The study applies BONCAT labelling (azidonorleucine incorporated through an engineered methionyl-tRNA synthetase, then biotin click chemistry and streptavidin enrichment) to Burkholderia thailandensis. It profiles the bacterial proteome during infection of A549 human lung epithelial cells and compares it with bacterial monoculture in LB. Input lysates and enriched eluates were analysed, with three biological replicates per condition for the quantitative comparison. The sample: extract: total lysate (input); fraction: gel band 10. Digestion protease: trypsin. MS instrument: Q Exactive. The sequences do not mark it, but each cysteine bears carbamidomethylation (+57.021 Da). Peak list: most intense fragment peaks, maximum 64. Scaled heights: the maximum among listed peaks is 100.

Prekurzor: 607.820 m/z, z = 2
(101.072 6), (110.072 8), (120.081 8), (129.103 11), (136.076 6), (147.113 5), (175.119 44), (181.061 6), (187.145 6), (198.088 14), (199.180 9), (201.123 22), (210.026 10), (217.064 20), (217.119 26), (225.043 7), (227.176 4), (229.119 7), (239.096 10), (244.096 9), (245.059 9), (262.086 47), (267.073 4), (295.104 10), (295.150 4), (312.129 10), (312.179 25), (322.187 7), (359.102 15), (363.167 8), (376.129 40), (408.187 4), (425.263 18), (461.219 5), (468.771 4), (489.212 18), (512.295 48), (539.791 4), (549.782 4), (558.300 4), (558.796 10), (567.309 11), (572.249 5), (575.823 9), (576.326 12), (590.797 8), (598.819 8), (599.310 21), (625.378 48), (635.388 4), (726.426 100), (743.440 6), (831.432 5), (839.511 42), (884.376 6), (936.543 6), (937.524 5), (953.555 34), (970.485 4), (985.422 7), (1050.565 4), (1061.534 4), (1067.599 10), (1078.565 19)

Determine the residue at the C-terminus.
R = arginine.

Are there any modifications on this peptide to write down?
Reportable modification: yes; oxidation on M1.

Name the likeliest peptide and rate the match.
M(ox)NNLTLSLHR
How sure: very strong
Alternative assignments: none in contention

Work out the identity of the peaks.
110.07 [imm H], 175.12 [y1], 198.09 [b2-CH4SO], 201.12 [int. LS], 245.06 [b2-NH3], 262.09 [b2], 295.15 [y2-NH3], 312.13 [b3-CH4SO], 312.18 [y2], 359.10 [b3-NH3], 376.13 [b3], 425.26 [y3], 461.22 [a4], 468.77 [y8-NH3^2], 489.21 [b4], 512.30 [y4], 572.25 [b5-H2O], 575.82 [parent-CH4SO^2], 576.33 [parent-CH4SO^2 isotope], 598.82 [parent-H2O^2], 599.31 [parent-NH3^2], 625.38 [y5], 726.43 [y6], 839.51 [y7], 953.56 [y8], 1050.57 [y9-NH3], 1067.60 [y9]

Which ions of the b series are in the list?
b2, b3 and b4.